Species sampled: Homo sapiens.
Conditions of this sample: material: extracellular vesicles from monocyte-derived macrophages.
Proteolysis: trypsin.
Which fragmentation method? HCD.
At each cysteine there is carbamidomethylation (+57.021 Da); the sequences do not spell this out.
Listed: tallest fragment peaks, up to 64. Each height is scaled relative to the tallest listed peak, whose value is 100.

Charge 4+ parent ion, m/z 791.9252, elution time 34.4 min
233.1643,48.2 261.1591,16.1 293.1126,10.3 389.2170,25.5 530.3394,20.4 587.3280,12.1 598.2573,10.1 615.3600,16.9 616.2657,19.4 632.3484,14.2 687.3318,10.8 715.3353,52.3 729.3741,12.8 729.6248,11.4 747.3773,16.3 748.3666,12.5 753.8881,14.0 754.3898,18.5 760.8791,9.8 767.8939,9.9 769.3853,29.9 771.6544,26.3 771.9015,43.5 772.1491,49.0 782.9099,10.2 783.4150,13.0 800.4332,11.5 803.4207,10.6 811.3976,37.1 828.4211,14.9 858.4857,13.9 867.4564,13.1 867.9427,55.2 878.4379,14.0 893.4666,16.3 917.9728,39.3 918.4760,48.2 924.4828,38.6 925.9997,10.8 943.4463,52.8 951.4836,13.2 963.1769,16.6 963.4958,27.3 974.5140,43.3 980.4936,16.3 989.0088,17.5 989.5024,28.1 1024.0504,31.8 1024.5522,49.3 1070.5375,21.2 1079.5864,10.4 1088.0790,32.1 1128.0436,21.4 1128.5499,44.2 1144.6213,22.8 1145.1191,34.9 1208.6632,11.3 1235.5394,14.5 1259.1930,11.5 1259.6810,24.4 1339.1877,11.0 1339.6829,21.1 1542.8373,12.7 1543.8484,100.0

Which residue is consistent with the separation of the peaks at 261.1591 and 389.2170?
Observed 128.0579, residue mass 128.0586, matched to glutamine (Q).

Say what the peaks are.
m/z 233.1643: a2+
m/z 261.1591: b2+
m/z 389.2170: b3+
m/z 587.3280: y5+
m/z 803.4207: b20+++
m/z 858.4857: y8+
m/z 867.4564: y15++
m/z 917.9728: y16++
m/z 918.4760: y16++ M+1
m/z 974.5140: y17++
m/z 1024.0504: y18++
m/z 1024.5522: y18++ M+1
m/z 1079.5864: y19-NH3++
m/z 1088.0790: y19++
m/z 1144.6213: y20++
m/z 1145.1191: y20++ M+1
m/z 1208.6632: y21++
m/z 1259.1930: y22++
m/z 1339.1877: y23++
m/z 1339.6829: y23++ M+1

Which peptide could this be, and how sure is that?
FIQVCTQLQVLTEAFREKDTAVQGNIR
Reliability: highly likely